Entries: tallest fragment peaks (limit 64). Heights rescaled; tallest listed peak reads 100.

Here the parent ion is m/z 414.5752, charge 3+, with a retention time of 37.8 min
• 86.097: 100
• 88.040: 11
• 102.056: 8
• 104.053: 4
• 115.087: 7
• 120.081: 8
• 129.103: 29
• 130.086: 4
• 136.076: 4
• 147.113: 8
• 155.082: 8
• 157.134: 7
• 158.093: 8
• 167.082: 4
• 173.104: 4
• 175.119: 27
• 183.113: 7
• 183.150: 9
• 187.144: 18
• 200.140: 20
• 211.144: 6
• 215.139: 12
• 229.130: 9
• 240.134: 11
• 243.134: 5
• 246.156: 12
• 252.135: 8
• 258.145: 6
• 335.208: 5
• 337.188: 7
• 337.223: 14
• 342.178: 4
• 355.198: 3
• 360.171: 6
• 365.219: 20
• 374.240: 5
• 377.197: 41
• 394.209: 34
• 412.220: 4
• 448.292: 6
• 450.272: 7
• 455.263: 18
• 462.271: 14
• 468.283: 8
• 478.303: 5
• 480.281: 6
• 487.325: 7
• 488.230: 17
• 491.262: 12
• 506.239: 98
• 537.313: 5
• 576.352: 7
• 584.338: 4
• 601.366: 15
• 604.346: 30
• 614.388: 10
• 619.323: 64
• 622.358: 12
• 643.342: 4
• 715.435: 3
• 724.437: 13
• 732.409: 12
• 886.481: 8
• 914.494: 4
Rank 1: TILNADPLKEK
Match probability: 90%
Mods: none | Monoisotopic mass: 1240.7027 Da | Intensity explained: 24% | Bonds covered: 4 of 10 | Precursor neutral mass: 1240.704 Da
Peak identities:
| m/z | ion |
|---|---|
| 147.113 | y1+ |
| 614.388 | y5+ |
| 914.494 | y8+ |
| 215.139 | b2+ |
| 129.103 | y1-H2O+ |
| 130.086 | y1-NH3+ |
| 258.145 | y2-H2O+ |
| 187.144 | a2+ |
| 86.097 | imm L/I |
| 88.040 | imm D |
| 102.056 | imm E |
Looks chimeric with: EKPGPLLEMAR, 3+, precursor 414.23. Ions: y1+ 175.119, y2+ 246.156, b3+ 355.198, y3+ 377.197, b4+ 412.220, y4+ 506.239, y5+ 619.323, b6+ 622.358, y6+ 732.409, y8+ 886.481

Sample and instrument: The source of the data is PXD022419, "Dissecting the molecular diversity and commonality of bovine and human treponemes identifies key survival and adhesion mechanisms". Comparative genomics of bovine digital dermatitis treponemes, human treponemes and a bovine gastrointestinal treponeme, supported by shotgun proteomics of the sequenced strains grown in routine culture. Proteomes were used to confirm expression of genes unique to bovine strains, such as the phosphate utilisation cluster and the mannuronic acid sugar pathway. The sample: organism: Treponema phagedenis; material: cell pellet. The protease used was trypsin. The instrument was Q Exactive.